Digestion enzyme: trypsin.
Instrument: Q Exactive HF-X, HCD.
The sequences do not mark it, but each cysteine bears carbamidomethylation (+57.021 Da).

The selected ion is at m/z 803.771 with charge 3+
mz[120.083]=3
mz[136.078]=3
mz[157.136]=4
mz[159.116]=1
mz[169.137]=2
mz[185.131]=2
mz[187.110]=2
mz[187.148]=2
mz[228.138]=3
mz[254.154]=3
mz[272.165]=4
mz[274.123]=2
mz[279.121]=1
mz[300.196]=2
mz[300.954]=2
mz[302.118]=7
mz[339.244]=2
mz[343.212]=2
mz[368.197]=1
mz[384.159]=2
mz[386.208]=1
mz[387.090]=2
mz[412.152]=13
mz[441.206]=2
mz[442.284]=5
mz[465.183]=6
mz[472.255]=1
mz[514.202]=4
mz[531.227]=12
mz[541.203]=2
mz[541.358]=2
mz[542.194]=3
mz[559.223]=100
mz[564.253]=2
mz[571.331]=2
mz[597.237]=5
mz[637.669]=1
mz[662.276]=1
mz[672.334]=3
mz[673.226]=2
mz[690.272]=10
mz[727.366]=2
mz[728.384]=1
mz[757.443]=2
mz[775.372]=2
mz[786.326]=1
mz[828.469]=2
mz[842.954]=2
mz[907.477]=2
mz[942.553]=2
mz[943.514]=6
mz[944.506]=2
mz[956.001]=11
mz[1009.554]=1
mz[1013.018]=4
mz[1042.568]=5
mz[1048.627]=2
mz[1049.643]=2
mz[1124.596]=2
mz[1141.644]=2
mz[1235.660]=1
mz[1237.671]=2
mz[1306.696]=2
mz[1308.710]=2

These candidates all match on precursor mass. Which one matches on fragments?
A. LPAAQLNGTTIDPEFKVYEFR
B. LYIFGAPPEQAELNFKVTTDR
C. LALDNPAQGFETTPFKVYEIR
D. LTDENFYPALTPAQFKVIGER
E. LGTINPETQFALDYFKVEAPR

Option E, LGTINPETQFALDYFKVEAPR.

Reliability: 90%
Peak assignments: 343.212 = y3, 472.255 = y4, 571.331 = y5, 1009.554 = y8, 1124.596 = y9, 1237.671 = y10, 1308.710 = y11, 728.384 = y12++, 842.954 = y14++, 907.477 = y15++, 956.001 = y16++, 1013.018 = y17++, 272.165 = b3, 828.469 = y7-H2O, 254.154 = b3-H2O, 120.083 = imm. F, 136.078 = imm. Y
Probably mixed in: DWYVVDATDVPLGR [z=2] - 302.118 = b2, 442.284 = y4, 465.183 = b3, 564.253 = b4, 1042.568 = y10